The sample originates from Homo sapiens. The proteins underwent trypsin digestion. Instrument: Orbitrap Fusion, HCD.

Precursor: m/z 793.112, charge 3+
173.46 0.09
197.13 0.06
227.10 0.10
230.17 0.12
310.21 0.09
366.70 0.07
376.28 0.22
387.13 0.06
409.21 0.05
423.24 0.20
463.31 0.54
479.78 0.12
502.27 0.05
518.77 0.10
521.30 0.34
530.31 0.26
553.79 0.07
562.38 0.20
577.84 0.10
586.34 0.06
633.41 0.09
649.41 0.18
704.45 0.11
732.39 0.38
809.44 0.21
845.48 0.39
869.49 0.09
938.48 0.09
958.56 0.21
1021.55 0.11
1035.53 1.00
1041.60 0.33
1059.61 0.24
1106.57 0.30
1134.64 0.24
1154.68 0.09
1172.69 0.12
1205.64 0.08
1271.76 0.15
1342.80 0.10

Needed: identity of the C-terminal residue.
It is lysine (K).

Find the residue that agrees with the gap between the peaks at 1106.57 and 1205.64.
The two peaks differ by 99.07; this matches valine (V), residue mass 99.07.

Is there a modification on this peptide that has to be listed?
Yes, the peptide has a TMT 6/10/11-plex tag on the N-terminus, carbamidomethylation on C2, carbamidomethylation on C13 and a TMT 6/10/11-plex tag on K17.

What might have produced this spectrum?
{"[TMT6plex]-IC[Carbamidomethyl]TQLLTLVAPEC[Carbamidomethyl]SVSK[TMT6plex]": "very high"}

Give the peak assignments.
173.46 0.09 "?"
197.13 0.06 "?"
227.10 0.10 "int(PE)"
230.17 0.12 "cleaved tag"
310.21 0.09 "?"
366.70 0.07 "?"
376.28 0.22 "y1"
387.13 0.06 "int(PEC[Carbamidomethyl])"
409.21 0.05 "?"
423.24 0.20 "?"
463.31 0.54 "y2"
479.78 0.12 "?"
502.27 0.05 "?"
518.77 0.10 "?"
521.30 0.34 "?"
530.31 0.26 "?"
553.79 0.07 "y8^2"
562.38 0.20 "y3"
577.84 0.10 "?"
586.34 0.06 "?"
633.41 0.09 "?"
649.41 0.18 "y4"
704.45 0.11 "?"
732.39 0.38 "b4"
809.44 0.21 "y5"
845.48 0.39 "b5"
869.49 0.09 "?"
938.48 0.09 "y6"
958.56 0.21 "b6"
1021.55 0.11 "?"
1035.53 1.00 "y7"
1041.60 0.33 "b7-H2O"
1059.61 0.24 "b7"
1106.57 0.30 "y8"
1134.64 0.24 "?"
1154.68 0.09 "b8-H2O"
1172.69 0.12 "b8"
1205.64 0.08 "y9"
1271.76 0.15 "b9"
1342.80 0.10 "b10"

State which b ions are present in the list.
b4, b5, b6, b7, b8, b9 and b10.